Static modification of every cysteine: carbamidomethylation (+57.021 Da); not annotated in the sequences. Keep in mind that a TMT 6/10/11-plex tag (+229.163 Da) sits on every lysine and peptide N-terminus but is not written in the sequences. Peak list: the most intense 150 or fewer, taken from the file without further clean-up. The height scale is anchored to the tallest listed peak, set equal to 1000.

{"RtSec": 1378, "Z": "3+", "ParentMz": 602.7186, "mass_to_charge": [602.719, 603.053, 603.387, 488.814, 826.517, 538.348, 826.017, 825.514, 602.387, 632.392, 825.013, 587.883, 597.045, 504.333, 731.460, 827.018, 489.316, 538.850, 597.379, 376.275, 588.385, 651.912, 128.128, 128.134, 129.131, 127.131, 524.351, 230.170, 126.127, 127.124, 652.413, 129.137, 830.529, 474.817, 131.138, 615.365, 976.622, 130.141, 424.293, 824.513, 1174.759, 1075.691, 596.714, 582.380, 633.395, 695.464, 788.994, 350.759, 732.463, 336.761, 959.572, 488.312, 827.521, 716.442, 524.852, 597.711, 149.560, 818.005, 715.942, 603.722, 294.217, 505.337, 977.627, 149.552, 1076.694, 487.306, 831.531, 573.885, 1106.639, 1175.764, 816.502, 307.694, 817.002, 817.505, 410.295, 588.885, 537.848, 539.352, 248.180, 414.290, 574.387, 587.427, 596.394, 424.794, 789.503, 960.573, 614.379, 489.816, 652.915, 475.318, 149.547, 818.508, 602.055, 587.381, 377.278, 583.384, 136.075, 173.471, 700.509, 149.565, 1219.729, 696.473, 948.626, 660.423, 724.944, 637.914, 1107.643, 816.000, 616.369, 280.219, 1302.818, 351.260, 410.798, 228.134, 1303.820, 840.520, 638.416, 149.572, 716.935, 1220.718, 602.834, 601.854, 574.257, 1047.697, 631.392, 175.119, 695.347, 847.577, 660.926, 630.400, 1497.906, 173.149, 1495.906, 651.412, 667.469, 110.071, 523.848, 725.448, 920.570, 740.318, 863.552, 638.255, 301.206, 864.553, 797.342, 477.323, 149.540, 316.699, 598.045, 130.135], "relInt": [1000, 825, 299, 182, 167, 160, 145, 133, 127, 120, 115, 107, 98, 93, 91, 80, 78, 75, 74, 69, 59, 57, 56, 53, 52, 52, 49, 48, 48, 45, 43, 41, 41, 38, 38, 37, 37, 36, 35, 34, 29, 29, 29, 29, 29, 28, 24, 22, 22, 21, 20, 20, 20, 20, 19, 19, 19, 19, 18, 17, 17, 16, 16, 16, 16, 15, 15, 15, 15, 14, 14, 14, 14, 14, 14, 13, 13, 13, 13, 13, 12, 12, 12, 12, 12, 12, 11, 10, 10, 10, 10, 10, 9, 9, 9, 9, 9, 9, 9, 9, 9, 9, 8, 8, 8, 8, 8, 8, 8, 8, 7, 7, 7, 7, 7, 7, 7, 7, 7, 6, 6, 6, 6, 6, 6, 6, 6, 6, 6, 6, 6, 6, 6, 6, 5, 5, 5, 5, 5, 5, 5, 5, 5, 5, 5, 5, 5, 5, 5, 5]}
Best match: KLFEVVQQK
Est. probability: 0.99
Mods: only the fixed ones; Formula: C76[13C]12H147N16[15N]3O20; Calculated mass: 1805.1383 Da; Error: -2.4 ppm; Intensity explained: 75%; Taxon: Chaetomium thermophilum
Fragment annotation:
602.719,prec(3+)
603.053,prec(3+) M+1
603.387,prec(3+) M+2
488.814,b(4)(2+)
538.348,b(5)(2+)
632.392,y(3)
587.883,b(6)(2+)
597.045,prec-NH3(3+)
504.333,y(2)
731.460,y(4)
489.316,b(4)(2+) M+1
538.850,b(5)(2+) M+1
597.379,prec-NH3(3+) M+1
376.275,y(1)
588.385,b(6)(2+) M+1
651.912,b(7)(2+)
128.128,reporter
128.134,reporter
129.131,reporter
127.131,reporter
230.170,tag ion
126.127,reporter
127.124,reporter
652.413,b(7)(2+) M+1
129.137,reporter
830.529,y(5)
131.138,reporter
615.365,y(3)-NH3
976.622,b(4)
130.141,reporter
424.293,b(3)(2+)
1174.759,b(6)
1075.691,b(5)
596.714,prec-H2O(3+)
633.395,y(3) M+1
350.759,b(2)(2+)
732.463,y(4) M+1
959.572,y(6)
716.442,b(8)(2+) M+1
597.711,prec-NH3(3+) M+2
715.942,b(8)(2+)
603.722,prec(3+) M+3
294.217,b(1)(2+)
505.337,y(2) M+1
977.627,b(4) M+1
1076.694,b(5) M+1
487.306,y(2)-NH3
831.531,y(5) M+1
1106.639,y(7)
1175.764,b(6) M+1
588.885,b(6)(2+) M+2
539.352,b(5)(2+) M+2
587.427,b(1)
424.794,b(3)(2+) M+1
960.573,y(6) M+1
614.379,y(3)-H2O
489.816,b(4)(2+) M+2
652.915,b(7)(2+) M+2
377.278,y(1) M+1
700.509,b(2)
1219.729,y(8)
948.626,a(4)
1107.643,y(7) M+1
616.369,y(3)-NH3 M+1
1302.818,b(7)
351.260,b(2)(2+) M+1
228.134,internal VQ
1303.820,b(7) M+1
1047.697,a(5)
847.577,b(3)
316.699,y(3)(2+)
598.045,prec-NH3(3+) M+3
130.135,reporter

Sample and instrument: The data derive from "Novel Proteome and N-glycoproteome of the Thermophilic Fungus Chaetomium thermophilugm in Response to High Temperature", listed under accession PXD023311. Derived from Thermochaetoides thermophila. Proteolysis was carried out with trypsin. Instrument: Q Exactive Plus; fragmentation: HCD.